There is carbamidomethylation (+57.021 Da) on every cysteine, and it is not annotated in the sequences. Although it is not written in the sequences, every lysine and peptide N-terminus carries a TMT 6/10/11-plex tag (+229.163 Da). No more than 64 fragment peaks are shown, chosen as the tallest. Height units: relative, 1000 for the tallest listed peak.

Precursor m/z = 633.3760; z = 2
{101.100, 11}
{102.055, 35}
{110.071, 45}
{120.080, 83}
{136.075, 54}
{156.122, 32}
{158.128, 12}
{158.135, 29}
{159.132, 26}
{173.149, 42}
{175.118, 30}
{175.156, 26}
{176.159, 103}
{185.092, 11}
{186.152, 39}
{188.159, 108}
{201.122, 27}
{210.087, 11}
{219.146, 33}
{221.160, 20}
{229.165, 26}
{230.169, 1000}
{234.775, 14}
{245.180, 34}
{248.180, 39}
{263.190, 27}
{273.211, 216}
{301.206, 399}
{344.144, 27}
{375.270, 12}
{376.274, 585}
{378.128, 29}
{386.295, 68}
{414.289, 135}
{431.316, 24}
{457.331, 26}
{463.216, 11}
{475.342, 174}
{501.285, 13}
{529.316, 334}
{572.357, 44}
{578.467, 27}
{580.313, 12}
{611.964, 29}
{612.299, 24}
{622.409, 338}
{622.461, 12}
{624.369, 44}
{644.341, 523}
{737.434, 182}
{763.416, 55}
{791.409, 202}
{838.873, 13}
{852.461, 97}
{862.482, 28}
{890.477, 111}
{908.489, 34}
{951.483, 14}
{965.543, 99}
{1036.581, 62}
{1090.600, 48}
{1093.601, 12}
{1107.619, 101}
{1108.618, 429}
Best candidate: ALN(+0.98)DFVK
Posterior probability: 0.99
Elemental formula: C53[13C]8H98N10[15N]2O16; Theoretical neutral mass: 1264.7433 Da; Precursor mass error: -4.6 ppm; Share of listed intensity explained: 73%; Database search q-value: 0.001; Measured neutral mass: 1264.737 Da; Order not shown by the fragments: none
Identified fragments:
ion	m/z
y1	376.274
y2	475.342
y3	622.409
y4	737.434
y5	852.461
y6	965.543
b1	301.206
b2	414.289
b3	529.316
b4	644.341
b5	791.409
b6	890.477
y2-H2O	457.331
a1	273.211
a2	386.295
a5	763.416
a6	862.482
parent-H2O²⁺	624.369
internal LN(+0.98)D	344.144
internal N(+0.98)DF	378.128
Imm-F	120.080
whole tag	230.169

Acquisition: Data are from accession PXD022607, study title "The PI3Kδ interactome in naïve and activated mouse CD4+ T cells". The biological source of the sample is Mus musculus. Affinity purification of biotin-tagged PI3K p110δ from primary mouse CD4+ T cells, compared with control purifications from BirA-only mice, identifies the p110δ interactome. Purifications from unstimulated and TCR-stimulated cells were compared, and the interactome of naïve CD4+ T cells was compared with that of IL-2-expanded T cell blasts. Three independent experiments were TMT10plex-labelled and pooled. Experimental condition: material: CD4+ T cell blasts; extract: streptavidin affinity purification; mixed: p110δ-AviTag vs control pull-down, unstimulated vs TCR-stimulated. Protein cleavage by trypsin. These are HCD spectra acquired on Q Exactive Plus.